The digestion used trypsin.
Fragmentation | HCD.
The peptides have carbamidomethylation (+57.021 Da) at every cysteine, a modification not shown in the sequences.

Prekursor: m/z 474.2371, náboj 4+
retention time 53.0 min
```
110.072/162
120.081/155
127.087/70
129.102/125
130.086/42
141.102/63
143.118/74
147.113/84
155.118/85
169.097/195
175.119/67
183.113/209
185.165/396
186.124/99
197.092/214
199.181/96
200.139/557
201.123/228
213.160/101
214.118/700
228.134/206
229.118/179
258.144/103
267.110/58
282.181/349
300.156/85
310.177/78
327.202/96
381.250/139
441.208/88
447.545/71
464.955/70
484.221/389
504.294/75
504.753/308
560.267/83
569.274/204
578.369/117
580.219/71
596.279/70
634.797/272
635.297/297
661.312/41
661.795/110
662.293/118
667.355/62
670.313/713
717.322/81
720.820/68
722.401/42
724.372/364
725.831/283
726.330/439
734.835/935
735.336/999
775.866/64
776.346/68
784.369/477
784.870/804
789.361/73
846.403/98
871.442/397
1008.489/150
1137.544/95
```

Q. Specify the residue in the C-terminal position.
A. Lysine (K).

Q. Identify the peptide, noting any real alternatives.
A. VNIVEAMEHFGYRNSK 99%

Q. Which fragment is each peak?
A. 147.113: y1 +K | 504.294: y4 +RNS | 667.355: y5 +Y | 724.372: y6 +G | 871.442: y7 +F | 504.753: y8++ +H | 1137.544: y9 +E | 569.274: y9++ | 634.797: y10++ +M | 670.313: y11++ +A | 734.835: y12++ +E | 784.369: y13++ +V | 214.118: b2 +VN | 327.202: b3 +I | 129.102: y1-H2O | 130.086: y1-NH3 | 560.267: y9-H2O++ | 661.312: y11-H2O++ | 661.795: y11-NH3++ | 725.831: y12-H2O++ | 197.092: b2-NH3 | 310.177: b3-NH3 | 186.124: a2 | 185.165: int. IV-CO | 200.139: int. NI-CO | 201.123: int. VE-CO | 213.160: int. IV | 228.134: int. NI | 229.118: int. VE | 267.110: int. EH | 300.156: int. VEA | 110.072: imm(H) | 120.081: imm(F) | 635.297: y10++ iso1 | 662.293: y11-NH3++ iso1 | 726.330: y12-H2O++ iso1 | 735.336: y12++ iso1 | 784.870: y13++ iso1

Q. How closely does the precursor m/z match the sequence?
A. The m/z calculates to 474.2374, so the error is -0.5 ppm.

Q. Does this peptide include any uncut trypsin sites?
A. Missed after R13; count 1.

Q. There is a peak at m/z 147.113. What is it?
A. m/z 147.113 represents y1, namely the last residue (K), charge 1+.

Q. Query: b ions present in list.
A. b2 and b3.